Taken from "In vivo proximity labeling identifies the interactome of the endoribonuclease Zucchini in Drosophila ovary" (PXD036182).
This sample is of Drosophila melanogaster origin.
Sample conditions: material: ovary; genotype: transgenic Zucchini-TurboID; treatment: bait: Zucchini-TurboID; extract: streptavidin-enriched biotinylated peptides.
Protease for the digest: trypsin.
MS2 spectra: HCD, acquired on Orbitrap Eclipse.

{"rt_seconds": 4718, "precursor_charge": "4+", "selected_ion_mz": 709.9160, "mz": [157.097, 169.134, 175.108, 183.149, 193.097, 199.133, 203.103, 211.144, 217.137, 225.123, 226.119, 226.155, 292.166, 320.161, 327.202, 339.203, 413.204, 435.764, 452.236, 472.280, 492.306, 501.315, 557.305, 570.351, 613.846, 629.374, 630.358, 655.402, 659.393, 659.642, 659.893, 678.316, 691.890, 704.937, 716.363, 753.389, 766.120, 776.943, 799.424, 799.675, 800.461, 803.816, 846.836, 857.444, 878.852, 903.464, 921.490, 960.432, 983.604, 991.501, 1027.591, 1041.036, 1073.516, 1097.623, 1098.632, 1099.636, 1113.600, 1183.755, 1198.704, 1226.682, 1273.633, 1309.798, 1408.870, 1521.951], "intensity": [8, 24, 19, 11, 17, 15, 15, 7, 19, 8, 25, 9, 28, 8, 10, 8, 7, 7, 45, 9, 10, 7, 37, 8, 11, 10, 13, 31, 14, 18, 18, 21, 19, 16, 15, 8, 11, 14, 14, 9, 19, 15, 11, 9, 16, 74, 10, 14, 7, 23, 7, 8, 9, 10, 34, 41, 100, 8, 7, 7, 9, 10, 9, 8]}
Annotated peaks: y(10)+ 1113.600, y(8)+ 903.464, y(8)++ 452.236, y(10)++ 557.305, y(6)+ 678.316, a(2)+ 175.108, y(13)++ 691.890, y(24)++++ iso2 659.893, y(24)++++ iso1 659.642, y(24)+++ 878.852, b(2)+ 203.103, y(22)+++ 803.816, y(15)++ 776.943, y(24)++++ 659.393, y(11)++ 613.846, y(21)+++ 766.120, int VGLG 327.202, int PQI 339.203, y(11)+ 1226.682
ID: TTPQIVLRYLVGLGVIPIPKSSNTNR, strong
PTMs: none
Precursor error: +0.5 ppm
Cleavages seen: 9 of 25
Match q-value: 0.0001
Protein's organism: Drosophila melanogaster